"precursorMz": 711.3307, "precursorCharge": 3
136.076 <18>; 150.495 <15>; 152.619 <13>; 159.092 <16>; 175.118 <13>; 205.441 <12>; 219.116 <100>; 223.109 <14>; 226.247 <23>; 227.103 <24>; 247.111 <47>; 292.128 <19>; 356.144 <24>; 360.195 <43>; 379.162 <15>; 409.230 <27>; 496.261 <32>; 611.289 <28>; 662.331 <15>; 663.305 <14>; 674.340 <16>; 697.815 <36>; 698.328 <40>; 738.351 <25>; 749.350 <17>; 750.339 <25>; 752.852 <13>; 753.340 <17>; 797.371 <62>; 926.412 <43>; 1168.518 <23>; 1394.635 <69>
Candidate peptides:
1) M(ox)VLSYQPEELEWDSPHR | high, 99%
Calculated monoisotopic mass: 2130.9681 Da; Cleavages seen: 9 of 16; Observed mass: 2130.970 Da; Residues the ladder does not order: M1-V2, S4-Q6, P7-L10, P15-H16
Annotated peaks:
m/z 136.076: immonium Y
m/z 159.092: immonium W
m/z 175.118: y1
m/z 219.116: a2
m/z 227.103: PE internal
m/z 247.111: b2
m/z 292.128: YQ internal
m/z 356.144: PEE internal
m/z 360.195: b3
m/z 379.162: SYQ internal
m/z 409.230: y3
m/z 496.261: y4
m/z 611.289: y5
m/z 697.815: y11^2+
m/z 738.351: b6
m/z 752.852: y12-H2O^2+
m/z 753.340: y12-NH3^2+
m/z 797.371: y6
m/z 926.412: y7
m/z 1394.635: y11

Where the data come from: Species: Homo sapiens. Conditions of this sample: strain: HUVEC; material: endothelial cell lysate; extract: EZH2 immunoprecipitate. The protease here was trypsin. Fragmentation: HCD; instrument: Orbitrap Exploris 240.